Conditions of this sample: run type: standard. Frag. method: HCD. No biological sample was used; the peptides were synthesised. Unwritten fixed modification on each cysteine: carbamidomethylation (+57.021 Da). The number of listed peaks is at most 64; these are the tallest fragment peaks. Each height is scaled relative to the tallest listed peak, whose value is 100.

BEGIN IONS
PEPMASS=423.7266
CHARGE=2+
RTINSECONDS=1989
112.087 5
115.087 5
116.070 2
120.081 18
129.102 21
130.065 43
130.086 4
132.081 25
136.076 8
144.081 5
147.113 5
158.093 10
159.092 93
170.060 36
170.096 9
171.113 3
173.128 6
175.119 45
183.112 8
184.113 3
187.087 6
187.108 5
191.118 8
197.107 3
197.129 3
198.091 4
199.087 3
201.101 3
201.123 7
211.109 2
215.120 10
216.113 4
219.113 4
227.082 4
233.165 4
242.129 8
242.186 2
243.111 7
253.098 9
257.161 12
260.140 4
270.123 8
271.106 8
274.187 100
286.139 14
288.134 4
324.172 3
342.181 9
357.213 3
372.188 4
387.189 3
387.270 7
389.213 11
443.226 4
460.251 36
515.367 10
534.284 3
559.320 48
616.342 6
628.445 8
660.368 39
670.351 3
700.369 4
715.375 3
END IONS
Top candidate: WTVADVR (prob. 99%)
Modifications: none; Formula: C38H59N11O11; Theoretical neutral mass: 845.4396 Da; Precursor error: -1.1 ppm; Explained intensity: 58%; Cleavages seen: 6 of 6; Stretches of unproven order: none
Marked peaks:
175.119 y1
274.187 y2
389.213 y3
460.251 y4
559.320 y5
660.368 y6
288.134 b2
158.093 y1-NH3
257.161 y2-NH3
372.188 y3-NH3
443.226 y4-NH3
270.123 b2-H2O
260.140 a2
171.113 internal VA
173.128 internal TV-CO
183.112 internal TV-H2O
201.123 internal TV
286.139 internal VAD
387.189 internal TVAD
112.087 imm R-NH3
159.092 imm W